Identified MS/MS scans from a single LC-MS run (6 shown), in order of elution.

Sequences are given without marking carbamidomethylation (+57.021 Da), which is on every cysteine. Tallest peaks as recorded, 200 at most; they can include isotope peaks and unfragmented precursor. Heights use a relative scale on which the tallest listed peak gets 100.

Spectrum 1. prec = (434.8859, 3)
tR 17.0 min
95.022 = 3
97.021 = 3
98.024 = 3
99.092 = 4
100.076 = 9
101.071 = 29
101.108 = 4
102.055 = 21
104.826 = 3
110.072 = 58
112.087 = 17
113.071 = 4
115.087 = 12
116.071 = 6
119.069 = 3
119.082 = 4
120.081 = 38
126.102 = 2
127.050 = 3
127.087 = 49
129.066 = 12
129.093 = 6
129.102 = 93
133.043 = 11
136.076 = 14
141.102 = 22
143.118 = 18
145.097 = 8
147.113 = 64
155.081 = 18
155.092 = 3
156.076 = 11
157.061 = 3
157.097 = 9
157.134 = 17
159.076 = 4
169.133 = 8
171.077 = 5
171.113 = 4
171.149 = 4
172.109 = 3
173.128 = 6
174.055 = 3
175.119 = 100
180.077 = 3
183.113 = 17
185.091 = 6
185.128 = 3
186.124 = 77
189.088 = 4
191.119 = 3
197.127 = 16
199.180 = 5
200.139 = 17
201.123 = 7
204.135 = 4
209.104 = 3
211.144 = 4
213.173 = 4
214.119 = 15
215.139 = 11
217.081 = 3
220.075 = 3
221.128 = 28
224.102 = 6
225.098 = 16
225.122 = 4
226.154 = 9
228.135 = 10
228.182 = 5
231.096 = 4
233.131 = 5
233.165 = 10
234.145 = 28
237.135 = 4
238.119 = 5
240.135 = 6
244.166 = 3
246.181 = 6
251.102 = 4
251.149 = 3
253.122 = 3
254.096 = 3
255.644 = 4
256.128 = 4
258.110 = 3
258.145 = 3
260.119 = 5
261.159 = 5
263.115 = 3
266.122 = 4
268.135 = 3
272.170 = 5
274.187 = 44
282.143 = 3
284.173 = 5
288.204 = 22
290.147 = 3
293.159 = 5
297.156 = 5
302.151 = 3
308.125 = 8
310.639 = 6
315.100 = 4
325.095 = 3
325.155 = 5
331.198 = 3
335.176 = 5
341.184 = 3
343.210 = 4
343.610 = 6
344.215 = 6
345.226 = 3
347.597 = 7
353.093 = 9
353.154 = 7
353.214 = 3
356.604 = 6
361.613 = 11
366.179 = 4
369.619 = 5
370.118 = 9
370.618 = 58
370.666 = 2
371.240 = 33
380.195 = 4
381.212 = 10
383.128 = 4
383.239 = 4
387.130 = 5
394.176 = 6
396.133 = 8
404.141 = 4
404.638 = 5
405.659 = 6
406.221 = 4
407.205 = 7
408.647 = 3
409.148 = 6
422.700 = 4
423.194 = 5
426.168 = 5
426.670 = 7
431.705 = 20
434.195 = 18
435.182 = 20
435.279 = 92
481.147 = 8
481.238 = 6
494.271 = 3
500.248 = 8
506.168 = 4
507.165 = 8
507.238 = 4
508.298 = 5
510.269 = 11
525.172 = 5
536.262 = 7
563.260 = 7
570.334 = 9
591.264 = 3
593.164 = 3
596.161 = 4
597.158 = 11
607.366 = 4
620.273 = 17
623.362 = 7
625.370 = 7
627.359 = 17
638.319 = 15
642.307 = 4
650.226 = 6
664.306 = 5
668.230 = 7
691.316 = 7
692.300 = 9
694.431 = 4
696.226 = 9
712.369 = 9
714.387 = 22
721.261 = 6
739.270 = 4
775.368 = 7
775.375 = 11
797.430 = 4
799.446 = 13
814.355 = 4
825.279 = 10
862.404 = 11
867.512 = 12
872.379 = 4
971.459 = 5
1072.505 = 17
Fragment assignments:
129.102	y1-H2O+
186.124	a2+
147.113	y1+
110.072	imm H
120.081	imm F
101.071	imm Q
234.145	y2+
102.055	imm E
431.705	y7++
1072.505	y9-NH3+
214.119	b2+
638.319	y5+
775.375	y6+
510.269	b5-H2O+
862.404	y7+
381.212	y3+
536.262	y9-H2O++
353.154	SHQ internal
481.238	y8++
325.155	b3-NH3+
423.194	y7-NH3++
422.700	y7-H2O++
101.108	imm K
Peptide matches:
#1 NVQVSHQEFSK 99%
Molecular formula: C56H87N17O19 | Matched intensity: 27% | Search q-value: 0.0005 | Organism: Canis lupus | Stretches of unproven order: N1-V2, Q7-E8

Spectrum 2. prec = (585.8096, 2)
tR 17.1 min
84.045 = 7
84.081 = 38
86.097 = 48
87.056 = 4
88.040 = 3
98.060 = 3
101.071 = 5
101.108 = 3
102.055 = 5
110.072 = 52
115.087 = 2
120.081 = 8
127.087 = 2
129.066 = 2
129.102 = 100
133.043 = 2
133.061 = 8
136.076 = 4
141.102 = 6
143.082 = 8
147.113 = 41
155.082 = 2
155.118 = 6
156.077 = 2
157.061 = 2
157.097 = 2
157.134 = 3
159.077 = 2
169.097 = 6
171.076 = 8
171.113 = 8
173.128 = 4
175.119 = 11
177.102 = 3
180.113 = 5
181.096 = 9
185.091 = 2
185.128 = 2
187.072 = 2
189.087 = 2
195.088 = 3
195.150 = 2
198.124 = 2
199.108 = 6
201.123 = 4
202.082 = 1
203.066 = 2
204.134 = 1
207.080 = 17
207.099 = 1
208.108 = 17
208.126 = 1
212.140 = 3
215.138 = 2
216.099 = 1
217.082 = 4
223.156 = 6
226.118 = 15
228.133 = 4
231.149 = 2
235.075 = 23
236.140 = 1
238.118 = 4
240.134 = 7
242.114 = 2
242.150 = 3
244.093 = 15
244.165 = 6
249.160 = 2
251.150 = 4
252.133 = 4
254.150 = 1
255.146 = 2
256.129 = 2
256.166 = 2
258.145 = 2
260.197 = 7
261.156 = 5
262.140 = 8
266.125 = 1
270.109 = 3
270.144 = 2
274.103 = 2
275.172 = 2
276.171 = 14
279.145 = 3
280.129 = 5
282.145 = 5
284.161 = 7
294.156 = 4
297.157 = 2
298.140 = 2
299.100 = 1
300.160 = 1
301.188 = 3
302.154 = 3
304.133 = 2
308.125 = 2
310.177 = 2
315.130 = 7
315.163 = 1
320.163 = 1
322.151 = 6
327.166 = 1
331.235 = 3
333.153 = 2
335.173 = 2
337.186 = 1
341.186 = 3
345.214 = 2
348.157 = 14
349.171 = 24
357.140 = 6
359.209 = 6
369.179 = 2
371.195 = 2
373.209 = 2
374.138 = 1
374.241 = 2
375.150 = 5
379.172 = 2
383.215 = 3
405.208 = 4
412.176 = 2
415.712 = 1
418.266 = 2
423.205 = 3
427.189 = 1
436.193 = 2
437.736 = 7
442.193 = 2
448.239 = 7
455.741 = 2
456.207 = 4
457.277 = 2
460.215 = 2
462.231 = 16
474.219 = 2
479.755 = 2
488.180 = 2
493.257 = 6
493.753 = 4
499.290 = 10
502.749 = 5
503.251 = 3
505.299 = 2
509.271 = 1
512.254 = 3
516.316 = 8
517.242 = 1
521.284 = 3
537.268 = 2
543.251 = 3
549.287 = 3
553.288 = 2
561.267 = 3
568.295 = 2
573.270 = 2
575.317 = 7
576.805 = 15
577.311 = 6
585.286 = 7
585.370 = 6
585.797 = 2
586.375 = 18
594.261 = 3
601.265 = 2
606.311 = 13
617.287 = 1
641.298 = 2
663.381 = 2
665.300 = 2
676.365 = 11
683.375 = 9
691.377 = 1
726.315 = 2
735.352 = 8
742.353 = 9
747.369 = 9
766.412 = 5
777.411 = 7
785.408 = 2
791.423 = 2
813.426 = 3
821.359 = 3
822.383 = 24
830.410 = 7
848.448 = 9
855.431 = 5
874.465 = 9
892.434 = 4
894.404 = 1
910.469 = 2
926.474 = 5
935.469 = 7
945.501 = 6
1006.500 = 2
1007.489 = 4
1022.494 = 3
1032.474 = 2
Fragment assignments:
129.102	y1-H2O+
86.097	imm L/I
147.113	y1+
84.081	imm K-NH3
208.108	b2-H2O+
462.231	y5+
576.805	parent-H2O++
226.118	b2+
676.365	y7+
874.465	y9+
777.411	y8+
575.317	y6+
437.736	y9++
84.045	imm Q-NH3
577.311	parent-H2O++ M+1
945.501	y10+
101.071	a1+
280.129	b3-NH3+
766.412	b8+
261.156	y2+
252.133	APT-H2O internal
405.208	y4+
1007.489	b11-NH3+
228.133	LGG internal
87.056	imm N
279.145	b3-H2O+
101.108	imm K
270.144	APT internal
198.124	a2+
371.195	APTT internal
910.469	b10+
373.209	TTLG internal
297.157	b3+
1006.500	b11-H2O+
691.377	b7-H2O+
202.082	GGS internal
Peptide matches:
#1 QPAPTTLGGSNK 99%
Molecular formula: C49H83N15O18 | Matched intensity: 36% | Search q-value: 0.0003 | Organism: Canis lupus | Stretches of unproven order: Q1-P2, G9-S10
Likely co-fragmented peptide: M[Oxidation]SISEGTVSDK, 2+, precursor 585.27. Ions: b2+ 235.075, y2+ 262.140, b3+ 348.157, y3+ 349.171, y4+ 448.239, y5+ 549.287, y6+ 606.311, y7+ 735.352, y8+ 822.383, y9+ 935.469

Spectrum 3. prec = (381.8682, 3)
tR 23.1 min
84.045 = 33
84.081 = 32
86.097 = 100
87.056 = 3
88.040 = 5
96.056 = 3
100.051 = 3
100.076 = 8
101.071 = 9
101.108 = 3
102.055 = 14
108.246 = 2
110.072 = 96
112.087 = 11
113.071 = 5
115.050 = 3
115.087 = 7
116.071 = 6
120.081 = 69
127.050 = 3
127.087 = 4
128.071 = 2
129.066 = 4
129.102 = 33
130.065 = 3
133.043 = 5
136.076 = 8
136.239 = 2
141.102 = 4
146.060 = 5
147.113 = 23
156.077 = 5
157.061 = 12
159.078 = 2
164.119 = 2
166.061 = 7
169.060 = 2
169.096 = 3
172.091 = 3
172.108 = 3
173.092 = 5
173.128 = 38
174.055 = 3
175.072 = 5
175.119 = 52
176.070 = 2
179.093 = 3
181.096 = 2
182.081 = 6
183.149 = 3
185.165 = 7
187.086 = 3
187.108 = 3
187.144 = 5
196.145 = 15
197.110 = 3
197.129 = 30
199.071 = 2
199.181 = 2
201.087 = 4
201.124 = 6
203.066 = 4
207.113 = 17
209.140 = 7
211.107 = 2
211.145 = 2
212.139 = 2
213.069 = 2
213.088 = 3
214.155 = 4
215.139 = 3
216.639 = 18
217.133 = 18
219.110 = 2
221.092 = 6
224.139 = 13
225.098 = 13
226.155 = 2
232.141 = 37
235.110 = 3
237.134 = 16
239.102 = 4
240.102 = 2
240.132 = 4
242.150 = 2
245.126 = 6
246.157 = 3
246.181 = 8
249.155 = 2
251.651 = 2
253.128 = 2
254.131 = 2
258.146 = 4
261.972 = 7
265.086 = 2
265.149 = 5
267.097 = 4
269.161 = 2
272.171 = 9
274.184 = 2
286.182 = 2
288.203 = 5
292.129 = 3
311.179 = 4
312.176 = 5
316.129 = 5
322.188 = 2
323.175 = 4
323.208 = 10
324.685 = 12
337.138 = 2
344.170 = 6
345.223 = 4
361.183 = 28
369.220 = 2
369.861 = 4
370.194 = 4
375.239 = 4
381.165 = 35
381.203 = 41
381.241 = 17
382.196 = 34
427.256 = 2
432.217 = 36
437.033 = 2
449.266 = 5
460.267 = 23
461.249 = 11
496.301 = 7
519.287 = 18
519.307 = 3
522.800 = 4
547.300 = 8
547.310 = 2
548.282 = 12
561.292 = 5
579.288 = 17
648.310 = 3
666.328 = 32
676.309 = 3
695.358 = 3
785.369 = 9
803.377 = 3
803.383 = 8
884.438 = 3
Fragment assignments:
86.097	imm L/I
110.072	imm H
120.081	imm F
175.119	y1+
232.141	y2+
432.217	y4+
84.045	imm E-H2O
666.328	y6+
361.183	y3+
460.267	b4-H2O+
579.288	y5+
237.134	VH internal
102.055	imm E
224.139	b2-H2O+
225.098	HS internal
548.282	b5-NH3+
112.087	imm R-NH3
461.249	b4-NH3+
323.208	b3-H2O+
785.369	y7-H2O+
101.071	a1+
547.300	b5-H2O+
209.140	VH-CO internal
173.092	AE-CO internal
214.155	a2+
201.087	AE internal
172.091	y3-H2O++
648.310	y6-H2O+
803.377	y7+
695.358	b6-NH3+
884.438	y8-H2O+
181.096	y3++
242.150	b2+
Peptide matches:
#1 QLVHSFAEGR 99%
Molecular formula: C50H78N16O15 | Matched intensity: 48% | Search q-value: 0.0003 | Stretches of unproven order: Q1-L2

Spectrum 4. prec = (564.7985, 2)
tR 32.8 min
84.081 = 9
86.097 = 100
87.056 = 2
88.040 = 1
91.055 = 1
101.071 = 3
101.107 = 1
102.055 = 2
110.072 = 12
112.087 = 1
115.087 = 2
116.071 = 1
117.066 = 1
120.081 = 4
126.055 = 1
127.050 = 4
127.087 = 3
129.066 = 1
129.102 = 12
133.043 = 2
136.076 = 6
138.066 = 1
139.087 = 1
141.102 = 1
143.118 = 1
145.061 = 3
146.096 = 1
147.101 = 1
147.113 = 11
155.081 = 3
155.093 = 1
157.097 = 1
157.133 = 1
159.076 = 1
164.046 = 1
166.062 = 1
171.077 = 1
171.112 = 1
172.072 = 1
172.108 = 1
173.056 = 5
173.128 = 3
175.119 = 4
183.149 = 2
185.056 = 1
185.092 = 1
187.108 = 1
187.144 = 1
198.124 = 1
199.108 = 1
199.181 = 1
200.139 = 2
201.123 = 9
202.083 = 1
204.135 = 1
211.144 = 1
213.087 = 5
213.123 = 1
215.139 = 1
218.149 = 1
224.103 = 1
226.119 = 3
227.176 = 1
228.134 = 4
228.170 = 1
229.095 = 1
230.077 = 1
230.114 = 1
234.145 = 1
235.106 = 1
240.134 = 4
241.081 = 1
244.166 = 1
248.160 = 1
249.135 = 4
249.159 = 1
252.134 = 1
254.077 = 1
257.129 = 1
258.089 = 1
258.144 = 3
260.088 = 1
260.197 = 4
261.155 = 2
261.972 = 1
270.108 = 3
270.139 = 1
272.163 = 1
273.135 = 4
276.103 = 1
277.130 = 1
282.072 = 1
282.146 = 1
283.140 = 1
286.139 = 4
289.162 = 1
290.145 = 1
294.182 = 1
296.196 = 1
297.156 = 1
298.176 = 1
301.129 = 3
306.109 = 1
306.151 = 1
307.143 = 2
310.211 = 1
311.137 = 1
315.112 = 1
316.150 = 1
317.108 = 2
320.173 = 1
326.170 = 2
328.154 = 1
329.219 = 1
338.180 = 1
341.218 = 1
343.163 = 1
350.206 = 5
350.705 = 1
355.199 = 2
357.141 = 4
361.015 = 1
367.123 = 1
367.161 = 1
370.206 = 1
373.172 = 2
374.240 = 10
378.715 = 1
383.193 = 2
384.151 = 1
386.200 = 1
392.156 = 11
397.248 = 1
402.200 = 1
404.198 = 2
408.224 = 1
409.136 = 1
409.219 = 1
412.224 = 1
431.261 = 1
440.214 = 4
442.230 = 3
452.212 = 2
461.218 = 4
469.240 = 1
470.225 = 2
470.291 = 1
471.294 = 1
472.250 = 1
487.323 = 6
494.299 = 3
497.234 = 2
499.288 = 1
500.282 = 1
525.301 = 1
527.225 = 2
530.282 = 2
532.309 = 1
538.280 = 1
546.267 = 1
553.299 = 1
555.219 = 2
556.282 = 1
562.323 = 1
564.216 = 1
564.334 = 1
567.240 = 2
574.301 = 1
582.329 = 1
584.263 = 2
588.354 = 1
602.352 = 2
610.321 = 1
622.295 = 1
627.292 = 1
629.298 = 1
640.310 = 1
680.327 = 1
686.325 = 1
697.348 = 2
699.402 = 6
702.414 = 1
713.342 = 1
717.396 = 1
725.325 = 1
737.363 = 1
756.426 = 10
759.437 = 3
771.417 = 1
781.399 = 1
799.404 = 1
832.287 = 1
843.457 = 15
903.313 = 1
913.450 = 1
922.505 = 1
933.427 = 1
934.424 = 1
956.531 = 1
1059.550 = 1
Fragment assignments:
86.097	imm L/I
843.457	y8+
129.102	y1-H2O+
147.113	y1+
756.426	y7+
374.240	y3+
201.123	IS internal
84.081	imm K-NH3
487.323	y4+
699.402	y6+
213.087	PD internal
350.206	y6++
173.056	b2+
228.134	IN internal
440.214	PDIN internal
286.139	b3+
357.141	SGPD internal
260.197	y2+
270.108	GPD internal
145.061	a2+
173.128	IS-CO internal
155.081	GP internal
258.144	a3+
127.087	GP-CO internal
200.139	IN-CO internal
355.199	ISGP internal
326.170	PDI internal
373.172	b4+
602.352	y5+
87.056	imm N
383.193	GPDI internal
553.299	PDINI internal
88.040	imm D
316.150	DIS internal
185.092	PD-CO internal
378.715	y7++
350.705	y6++ M+1
343.163	DIN internal
341.218	INI internal
556.282	parent-NH3++
101.107	imm K
370.206	y7-NH3++
Peptide matches:
#1 GDISGPDINIK 99%
Molecular formula: C48H81N13O18 | Matched intensity: 59% | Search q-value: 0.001 | Organism: Canis lupus | Stretches of unproven order: G1-D2

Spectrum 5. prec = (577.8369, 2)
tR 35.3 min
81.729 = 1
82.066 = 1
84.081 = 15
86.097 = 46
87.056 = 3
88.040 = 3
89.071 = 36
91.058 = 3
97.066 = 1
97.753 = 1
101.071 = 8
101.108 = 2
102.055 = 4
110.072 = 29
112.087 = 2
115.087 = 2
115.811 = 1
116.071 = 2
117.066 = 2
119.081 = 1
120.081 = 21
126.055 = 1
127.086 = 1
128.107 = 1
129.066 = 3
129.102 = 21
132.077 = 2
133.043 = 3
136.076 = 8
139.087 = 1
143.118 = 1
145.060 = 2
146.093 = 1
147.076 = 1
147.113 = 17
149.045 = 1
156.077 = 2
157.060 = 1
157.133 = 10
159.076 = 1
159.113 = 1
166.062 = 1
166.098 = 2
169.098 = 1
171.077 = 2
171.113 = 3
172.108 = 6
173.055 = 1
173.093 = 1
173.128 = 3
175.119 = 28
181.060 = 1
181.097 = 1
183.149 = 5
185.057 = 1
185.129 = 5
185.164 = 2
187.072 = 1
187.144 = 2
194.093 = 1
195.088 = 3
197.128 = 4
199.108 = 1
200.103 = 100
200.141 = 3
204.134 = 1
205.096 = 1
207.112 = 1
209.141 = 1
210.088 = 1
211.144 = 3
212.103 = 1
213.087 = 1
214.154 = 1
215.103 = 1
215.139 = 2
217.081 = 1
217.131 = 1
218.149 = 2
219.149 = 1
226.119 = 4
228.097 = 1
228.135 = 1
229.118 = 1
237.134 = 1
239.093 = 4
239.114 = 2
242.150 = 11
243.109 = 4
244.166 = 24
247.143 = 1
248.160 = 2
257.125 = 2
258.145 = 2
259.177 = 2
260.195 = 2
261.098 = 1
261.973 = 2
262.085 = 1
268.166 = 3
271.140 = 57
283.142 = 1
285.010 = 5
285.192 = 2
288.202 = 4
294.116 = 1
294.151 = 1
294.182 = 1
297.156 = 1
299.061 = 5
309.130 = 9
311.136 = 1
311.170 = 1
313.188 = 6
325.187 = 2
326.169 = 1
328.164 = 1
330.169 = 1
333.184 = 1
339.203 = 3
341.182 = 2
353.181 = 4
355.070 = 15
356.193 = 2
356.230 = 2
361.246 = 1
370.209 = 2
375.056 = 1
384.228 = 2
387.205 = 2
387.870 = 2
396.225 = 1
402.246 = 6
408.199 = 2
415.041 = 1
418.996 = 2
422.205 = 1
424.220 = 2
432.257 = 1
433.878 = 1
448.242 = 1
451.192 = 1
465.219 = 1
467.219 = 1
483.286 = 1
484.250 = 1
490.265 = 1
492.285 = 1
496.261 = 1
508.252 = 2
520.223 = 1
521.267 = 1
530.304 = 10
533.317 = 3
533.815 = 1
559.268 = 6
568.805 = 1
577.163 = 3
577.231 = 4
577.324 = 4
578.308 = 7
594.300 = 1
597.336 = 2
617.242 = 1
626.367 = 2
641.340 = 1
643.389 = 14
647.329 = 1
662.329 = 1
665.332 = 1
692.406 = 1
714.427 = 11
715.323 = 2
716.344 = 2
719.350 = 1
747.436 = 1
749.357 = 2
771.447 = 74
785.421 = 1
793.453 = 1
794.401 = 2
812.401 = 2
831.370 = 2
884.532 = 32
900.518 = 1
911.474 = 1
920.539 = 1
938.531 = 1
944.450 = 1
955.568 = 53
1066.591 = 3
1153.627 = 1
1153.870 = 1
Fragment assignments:
200.103	b2+
771.447	y7+
271.140	b3+
955.568	y9+
86.097	imm L/I
884.532	y8+
175.119	y1+
643.389	y5+
714.427	y6+
242.150	LQ internal
157.133	AL-CO internal
530.304	y4+
101.071	imm Q
313.188	QAL internal
172.108	a2+
402.246	y3+
185.129	AL internal
243.109	QN internal
288.202	y2+
87.056	imm N
171.113	LG internal
129.066	GA internal
200.141	NI-CO internal
356.193	LQN internal
112.087	imm R-NH3
356.230	a4+
424.220	b5-NH3+
370.209	QALG internal
384.228	b4+
626.367	y5-NH3+
228.135	NI internal
143.118	LG-CO internal
214.154	LQ-CO internal
Peptide matches:
#1 AQALGALQNIR 99%
Molecular formula: C49H87N17O15 | Matched intensity: 54% | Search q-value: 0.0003 | Stretches of unproven order: A1-Q2

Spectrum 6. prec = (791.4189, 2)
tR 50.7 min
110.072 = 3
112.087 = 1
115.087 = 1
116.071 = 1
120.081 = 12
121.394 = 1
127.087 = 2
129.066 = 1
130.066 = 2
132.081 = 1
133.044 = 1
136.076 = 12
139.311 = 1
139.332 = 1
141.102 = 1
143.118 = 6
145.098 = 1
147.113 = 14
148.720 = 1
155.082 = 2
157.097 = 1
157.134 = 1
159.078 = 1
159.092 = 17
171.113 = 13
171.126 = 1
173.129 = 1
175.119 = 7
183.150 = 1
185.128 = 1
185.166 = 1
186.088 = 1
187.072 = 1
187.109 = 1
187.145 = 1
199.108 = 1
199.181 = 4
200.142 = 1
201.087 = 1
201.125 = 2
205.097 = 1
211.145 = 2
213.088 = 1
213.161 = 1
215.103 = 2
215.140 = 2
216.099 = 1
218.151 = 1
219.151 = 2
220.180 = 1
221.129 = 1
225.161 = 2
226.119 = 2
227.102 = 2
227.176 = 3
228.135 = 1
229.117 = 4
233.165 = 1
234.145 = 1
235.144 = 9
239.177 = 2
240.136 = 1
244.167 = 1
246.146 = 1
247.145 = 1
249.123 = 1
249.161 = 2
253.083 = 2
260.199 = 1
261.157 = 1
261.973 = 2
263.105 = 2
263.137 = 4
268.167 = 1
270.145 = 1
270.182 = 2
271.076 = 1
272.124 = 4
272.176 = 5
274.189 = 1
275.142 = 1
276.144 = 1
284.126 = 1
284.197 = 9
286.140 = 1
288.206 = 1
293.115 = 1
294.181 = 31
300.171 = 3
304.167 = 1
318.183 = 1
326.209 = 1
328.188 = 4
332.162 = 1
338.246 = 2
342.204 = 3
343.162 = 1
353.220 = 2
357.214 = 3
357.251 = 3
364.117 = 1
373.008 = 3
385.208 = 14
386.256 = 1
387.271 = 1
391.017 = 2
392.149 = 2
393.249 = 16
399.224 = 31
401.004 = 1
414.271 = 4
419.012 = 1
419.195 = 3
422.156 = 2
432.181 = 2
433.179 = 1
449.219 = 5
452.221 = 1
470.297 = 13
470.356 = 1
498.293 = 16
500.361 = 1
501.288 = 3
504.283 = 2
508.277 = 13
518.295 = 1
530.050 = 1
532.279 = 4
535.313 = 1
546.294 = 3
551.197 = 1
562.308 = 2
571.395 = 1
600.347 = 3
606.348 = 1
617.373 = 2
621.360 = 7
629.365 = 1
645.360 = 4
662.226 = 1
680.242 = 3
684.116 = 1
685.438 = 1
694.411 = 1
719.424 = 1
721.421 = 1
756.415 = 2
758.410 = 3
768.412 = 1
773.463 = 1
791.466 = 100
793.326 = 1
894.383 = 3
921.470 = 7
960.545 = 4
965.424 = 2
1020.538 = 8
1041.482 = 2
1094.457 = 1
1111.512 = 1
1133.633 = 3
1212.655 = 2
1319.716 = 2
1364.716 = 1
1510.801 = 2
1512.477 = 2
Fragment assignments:
159.092	imm W
147.113	y1+
136.076	imm Y
235.144	a2+
1020.538	y9+
921.470	y8+
449.219	b3+
414.271	y4+
263.137	b2+
357.251	y3+
1133.633	y10+
758.410	y7+
1319.716	y11+
562.308	b4+
629.365	y6+
260.199	y2+
268.167	GPL internal
Peptide matches:
#1 YVWLVYEQSGPLK 99%
Molecular formula: C77H112N16O20 | Matched intensity: 16% | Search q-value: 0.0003 | Stretches of unproven order: Y1-V2, Q8-S9

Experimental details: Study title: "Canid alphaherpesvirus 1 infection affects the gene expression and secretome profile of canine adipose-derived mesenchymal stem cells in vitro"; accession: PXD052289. The specimen is from Canis lupus familiaris. The study asks how infection with canid alphaherpesvirus 1 changes canine adipose-derived mesenchymal stem cells. Cells from six donor dogs were left uninfected or infected, and the proteins they secreted into serum-free medium over 48 hours were profiled by label-free LC-MS/MS. Recorded for this sample: material: secretome (conditioned medium) of adipose-derived mesenchymal stem cells; medium: DMEM low glucose. Protein cleavage by trypsin. The measurements were made on Q Exactive Plus.